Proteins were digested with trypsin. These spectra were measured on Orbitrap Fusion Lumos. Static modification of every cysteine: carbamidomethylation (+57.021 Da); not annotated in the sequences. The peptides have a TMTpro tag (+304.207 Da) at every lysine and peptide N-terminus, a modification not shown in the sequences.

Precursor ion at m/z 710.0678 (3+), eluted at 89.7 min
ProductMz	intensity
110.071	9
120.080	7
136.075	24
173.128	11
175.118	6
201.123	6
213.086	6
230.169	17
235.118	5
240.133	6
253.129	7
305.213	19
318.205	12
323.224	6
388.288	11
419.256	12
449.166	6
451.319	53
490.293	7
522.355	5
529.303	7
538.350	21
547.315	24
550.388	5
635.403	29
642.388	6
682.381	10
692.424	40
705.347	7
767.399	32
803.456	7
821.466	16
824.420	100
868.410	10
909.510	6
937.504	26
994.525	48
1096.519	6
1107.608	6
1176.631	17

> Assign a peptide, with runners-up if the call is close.
* NAGYGGLGLSIEGPSK (prob. 99%)

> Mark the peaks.
immonium Y (136.075), internal-LS-CO (173.128), internal-LS (201.123), whole tag (305.213), y3²⁺ (318.205), b1 (419.256), y1 (451.319), b2 (490.293), b3-H2O (529.303), y2 (538.350), b3 (547.315), y3 (635.403), y4 (692.424), b5 (767.399), y5-H2O (803.456), y5 (821.466), b6 (824.420), a7 (909.510), b7 (937.504), b8 (994.525), b9 (1107.608), b10-H2O (1176.631)

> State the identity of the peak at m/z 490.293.
m/z 490.293, ion b2, the first 2 residues (NA), charge 1+.